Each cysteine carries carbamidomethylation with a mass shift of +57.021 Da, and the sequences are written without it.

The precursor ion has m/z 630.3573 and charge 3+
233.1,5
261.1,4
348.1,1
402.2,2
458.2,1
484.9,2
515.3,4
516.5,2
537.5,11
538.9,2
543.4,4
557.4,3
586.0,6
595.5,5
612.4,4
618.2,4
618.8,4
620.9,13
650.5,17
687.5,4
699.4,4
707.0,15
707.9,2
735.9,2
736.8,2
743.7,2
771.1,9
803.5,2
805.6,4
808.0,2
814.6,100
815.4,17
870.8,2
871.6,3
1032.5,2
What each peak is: 814.6 -> y14++; 650.5 -> y11++; 707.0 -> y12++; 537.5 -> y14-H2O+++; 771.1 -> y13++; 586.0 -> y10++; 595.5 -> b10++; 233.1 -> a2; 515.3 -> y4; 261.1 -> b2; 699.4 -> y6; 687.5 -> b12++; 538.9 -> b9++; 808.0 -> b14++; 484.9 -> y8++; 402.2 -> y3; 348.1 -> b3
Hits:
1. FLSQIESDRLALLQVR via the M+1 peak | 90%
Modified residues: none
Calculated mass: 1887.0578 Da

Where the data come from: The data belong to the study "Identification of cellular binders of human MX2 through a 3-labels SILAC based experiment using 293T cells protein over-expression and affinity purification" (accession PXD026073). The analysed material came from Homo sapiens. Conditions of this sample: strain: 293T; material: cell lysate; extract: streptavidin affinity purification. Peptides were generated by digestion with trypsin. Mass spectrometer: LTQ Orbitrap Velos. Low-resolution MS/MS; allow 0.5 m/z on fragment masses.